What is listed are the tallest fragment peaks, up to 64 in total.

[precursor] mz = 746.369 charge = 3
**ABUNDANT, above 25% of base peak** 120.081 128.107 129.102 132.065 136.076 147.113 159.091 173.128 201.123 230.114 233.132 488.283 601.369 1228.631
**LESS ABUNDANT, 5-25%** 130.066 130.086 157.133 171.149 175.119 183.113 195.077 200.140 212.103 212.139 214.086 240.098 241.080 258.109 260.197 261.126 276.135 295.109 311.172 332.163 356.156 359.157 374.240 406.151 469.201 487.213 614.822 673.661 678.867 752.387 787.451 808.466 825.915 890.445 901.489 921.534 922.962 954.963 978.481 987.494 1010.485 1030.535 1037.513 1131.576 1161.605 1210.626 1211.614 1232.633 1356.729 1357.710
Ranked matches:
1) VTQEEFM[Oxidation]KPTENWLNNLK, probability 99%
Modifications: oxidation on M7
Bonds covered: 16 of 17
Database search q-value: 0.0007
Stretches of unproven order: V1-T2
Matched peaks:
120.081  immonium F
129.102  y1-H2O
130.086  y1-NH3
147.113  y1
159.091  immonium W
173.128  a2
183.113  b2-H2O
201.123  b2
212.103  TQ-H2O internal
230.114  TQ internal
240.098  QE-H2O internal
258.109  QE internal
260.197  y2
295.109  FM[Oxidation] internal
311.172  b3-H2O
359.157  TQE internal
374.240  y3
488.283  y4
601.369  y5
614.822  y10++
678.867  y11++
752.387  y12++
787.451  y6
825.915  y13++
890.445  y14++
901.489  y7
922.962  y15-CH4SO++
954.963  y15++
1010.485  y16-NH3++
1030.535  y8
1131.576  y9
1210.626  y10-H2O
1211.614  y10-NH3
1228.631  y10
1356.729  y11

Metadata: The proteins underwent trypsin digestion. The instrument was Q Exactive HF, and the fragmentation method was HCD.